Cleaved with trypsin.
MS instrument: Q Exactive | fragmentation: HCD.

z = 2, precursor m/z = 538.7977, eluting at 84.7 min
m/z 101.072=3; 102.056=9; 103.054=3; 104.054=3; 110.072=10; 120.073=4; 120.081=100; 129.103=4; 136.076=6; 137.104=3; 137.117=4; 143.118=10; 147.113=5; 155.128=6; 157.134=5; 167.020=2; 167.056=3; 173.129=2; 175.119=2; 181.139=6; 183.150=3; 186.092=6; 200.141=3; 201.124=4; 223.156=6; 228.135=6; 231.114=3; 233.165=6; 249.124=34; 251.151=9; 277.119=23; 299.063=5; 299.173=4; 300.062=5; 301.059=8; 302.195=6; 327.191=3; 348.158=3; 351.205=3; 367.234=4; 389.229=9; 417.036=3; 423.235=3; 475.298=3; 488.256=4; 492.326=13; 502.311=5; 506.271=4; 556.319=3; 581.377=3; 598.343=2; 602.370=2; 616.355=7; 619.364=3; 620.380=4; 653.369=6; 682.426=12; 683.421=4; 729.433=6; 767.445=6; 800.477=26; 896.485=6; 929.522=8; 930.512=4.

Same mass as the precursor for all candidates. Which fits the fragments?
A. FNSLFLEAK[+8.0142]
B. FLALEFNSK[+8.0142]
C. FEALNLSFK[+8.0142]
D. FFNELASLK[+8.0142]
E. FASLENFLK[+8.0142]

C
b and y ions matched to peaks: 2 for A, 2 for B, 10 for C, 2 for D and 2 for E.

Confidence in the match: 99%
Marked peaks:
| m/z | ion |
|---|---|
| 155.128 | y1 |
| 302.195 | y2 |
| 389.229 | y3 |
| 502.311 | y4 |
| 616.355 | y5 |
| 729.433 | y6 |
| 800.477 | y7 |
| 929.522 | y8 |
| 277.119 | b2 |
| 348.158 | b3 |
| 137.117 | y1-H2O |
| 598.343 | y5-H2O |
| 249.124 | a2 |
| 173.129 | int. LS-CO |
| 200.141 | int. LN-CO |
| 201.124 | int. LS |
| 228.135 | int. LN |
| 299.173 | int. ALN |
| 102.056 | Imm-E |
| 120.081 | Imm-F |